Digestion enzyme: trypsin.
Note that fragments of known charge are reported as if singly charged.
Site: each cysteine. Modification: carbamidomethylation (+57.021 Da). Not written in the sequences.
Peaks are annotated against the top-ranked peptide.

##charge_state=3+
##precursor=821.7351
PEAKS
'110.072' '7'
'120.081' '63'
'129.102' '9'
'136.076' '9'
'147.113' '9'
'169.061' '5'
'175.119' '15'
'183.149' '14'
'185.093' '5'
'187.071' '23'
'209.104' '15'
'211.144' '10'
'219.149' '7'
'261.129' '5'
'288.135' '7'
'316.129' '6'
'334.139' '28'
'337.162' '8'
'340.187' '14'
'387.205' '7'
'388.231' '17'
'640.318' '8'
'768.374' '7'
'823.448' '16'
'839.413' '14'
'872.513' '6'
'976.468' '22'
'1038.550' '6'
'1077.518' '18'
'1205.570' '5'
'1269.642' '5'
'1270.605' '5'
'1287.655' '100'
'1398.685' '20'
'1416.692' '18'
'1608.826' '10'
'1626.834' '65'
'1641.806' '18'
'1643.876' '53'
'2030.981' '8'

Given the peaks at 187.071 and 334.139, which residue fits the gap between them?
The gap is 147.068, which matches phenylalanine (F), residue mass 147.068.

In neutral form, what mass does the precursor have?
2462.183 Da. Working: subtract the proton mass 1.00728 from the m/z, then multiply by 3.

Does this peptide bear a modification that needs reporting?
No reportable modification.

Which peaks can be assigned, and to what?
y1 = 175.119, y4 = 388.231, y6 = 640.318, y7 = 768.374, y8 = 839.413, y9 = 976.468, y10 = 1077.518, y12 = 1287.655, y13 = 1416.692, y15 = 1626.834, y19 = 2030.981, b2 = 187.071, b3 = 334.139, y12-H2O = 1269.642, y13-H2O = 1398.685, y15-H2O = 1608.826, b2-H2O = 169.061, b3-H2O = 316.129, int(PI-CO) = 183.149, int(HA) = 209.104, int(PI) = 211.144, int(HAQ) = 337.162, int(PIE) = 340.187, immonium H = 110.072, immonium F = 120.081

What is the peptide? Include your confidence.
EGFVSTTDPIEPLTHAQHDAAAR
Chance of being right: 0.99
Close rivals: -

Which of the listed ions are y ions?
y1, y4, y6, y7, y8, y9, y10, y12, y13, y15 and y19.

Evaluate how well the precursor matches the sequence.
We calculate m/z 821.7348, so the error is +0.3 ppm.

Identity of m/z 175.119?
The m/z 175.119 peak is y1, meaning the last residue (R), charge 1+.

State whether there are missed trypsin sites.
None.